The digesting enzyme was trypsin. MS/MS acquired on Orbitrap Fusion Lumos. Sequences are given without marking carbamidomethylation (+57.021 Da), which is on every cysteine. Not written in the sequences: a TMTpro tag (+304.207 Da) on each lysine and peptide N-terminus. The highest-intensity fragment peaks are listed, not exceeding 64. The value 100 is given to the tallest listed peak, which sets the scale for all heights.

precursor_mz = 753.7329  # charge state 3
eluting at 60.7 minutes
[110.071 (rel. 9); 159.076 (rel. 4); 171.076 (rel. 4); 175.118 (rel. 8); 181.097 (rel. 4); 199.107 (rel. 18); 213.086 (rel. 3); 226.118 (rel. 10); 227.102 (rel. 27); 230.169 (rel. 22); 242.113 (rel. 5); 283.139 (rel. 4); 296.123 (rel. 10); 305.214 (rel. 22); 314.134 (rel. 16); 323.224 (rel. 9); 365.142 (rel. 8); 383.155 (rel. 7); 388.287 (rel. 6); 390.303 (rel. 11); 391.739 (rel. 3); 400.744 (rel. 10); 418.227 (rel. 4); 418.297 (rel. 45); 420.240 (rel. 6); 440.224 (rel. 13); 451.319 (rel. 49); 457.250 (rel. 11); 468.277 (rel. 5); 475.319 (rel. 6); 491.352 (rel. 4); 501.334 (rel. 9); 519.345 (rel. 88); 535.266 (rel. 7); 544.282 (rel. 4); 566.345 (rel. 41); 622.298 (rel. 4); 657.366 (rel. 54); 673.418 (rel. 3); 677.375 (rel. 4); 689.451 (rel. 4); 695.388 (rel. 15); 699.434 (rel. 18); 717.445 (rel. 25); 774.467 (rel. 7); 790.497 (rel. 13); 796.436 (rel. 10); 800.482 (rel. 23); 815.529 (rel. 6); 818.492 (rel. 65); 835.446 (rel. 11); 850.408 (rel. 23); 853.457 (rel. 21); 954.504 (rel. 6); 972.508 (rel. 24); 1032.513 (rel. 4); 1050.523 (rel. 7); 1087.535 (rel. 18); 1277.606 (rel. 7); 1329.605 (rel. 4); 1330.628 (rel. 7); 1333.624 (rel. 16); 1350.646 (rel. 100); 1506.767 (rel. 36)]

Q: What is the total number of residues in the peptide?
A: It contains 16 residues.

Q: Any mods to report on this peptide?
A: No, none.

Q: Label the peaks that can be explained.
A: 451.319 = y1 | 566.345 = y2 | 695.388 = y3 | 796.436 = y4 | 853.457 = y5 | 954.504 = y6 | 418.297 = b1 | 519.345 = b2 | 717.445 = b4 | 818.492 = b5 | 677.375 = y3-H2O | 835.446 = y5-H2O | 418.227 = y5-H2O^2+ | 501.334 = b2-H2O | 699.434 = b4-H2O | 800.482 = b5-H2O | 390.303 = a1 | 491.352 = a2 | 689.451 = a4 | 790.497 = a5 | 159.076 = int TG | 181.097 = int TP-H2O | 199.107 = int TP | 227.102 = int PE | 296.123 = int PES-H2O | 314.134 = int PES | 305.214 = tag ion

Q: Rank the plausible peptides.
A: LTPTTPESSSTGTEDK, 99%
Probable co-eluting peptide: DDSLDLSPQGR (2+), giving 175.118 = y1 | 457.250 = y4 | 535.266 = b2 | 544.282 = y5 | 622.298 = b3 | 657.366 = y6 | 850.408 = b5 | 972.508 = y9 | 1050.523 = b7 | 1087.535 = y10